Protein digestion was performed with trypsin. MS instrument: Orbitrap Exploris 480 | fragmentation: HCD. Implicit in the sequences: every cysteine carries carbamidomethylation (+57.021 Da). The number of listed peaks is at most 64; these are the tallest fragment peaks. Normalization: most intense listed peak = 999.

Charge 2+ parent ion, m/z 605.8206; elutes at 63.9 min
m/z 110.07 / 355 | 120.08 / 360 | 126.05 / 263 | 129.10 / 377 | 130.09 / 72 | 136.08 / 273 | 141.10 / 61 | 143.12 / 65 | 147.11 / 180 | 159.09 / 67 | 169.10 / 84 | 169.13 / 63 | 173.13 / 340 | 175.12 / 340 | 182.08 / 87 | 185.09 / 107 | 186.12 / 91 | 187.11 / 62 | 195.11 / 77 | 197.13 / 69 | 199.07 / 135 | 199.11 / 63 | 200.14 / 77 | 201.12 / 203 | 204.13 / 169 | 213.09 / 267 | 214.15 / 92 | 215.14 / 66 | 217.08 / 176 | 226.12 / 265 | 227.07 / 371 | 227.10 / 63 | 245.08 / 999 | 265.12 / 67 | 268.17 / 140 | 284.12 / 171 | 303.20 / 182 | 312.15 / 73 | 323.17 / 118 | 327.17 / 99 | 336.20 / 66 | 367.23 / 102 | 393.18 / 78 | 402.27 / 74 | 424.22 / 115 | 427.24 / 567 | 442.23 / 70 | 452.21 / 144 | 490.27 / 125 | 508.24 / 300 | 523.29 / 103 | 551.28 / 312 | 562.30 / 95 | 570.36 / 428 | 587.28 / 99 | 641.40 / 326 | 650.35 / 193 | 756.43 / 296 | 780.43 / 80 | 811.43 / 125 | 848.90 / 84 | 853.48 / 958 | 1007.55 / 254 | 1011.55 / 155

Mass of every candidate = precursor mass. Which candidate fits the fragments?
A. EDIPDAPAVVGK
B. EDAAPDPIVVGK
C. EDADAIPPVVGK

Answer A: EDIPDAPAVVGK.

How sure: 99%
Annotation:
147.11 → y1
204.13 → y2
303.20 → y3
402.27 → y4
570.36 → y6
641.40 → y7
756.43 → y8
853.48 → y9
427.24 → y9++
245.08 → b2
129.10 → y1-H2O
130.09 → y1-NH3
186.12 → y2-H2O
187.11 → y2-NH3
227.07 → b2-H2O
217.08 → a2
268.17 → int. PAV
284.12 → int. PDA
367.23 → int. PAVV
452.21 → int. PDAPA
551.28 → int. PDAPAV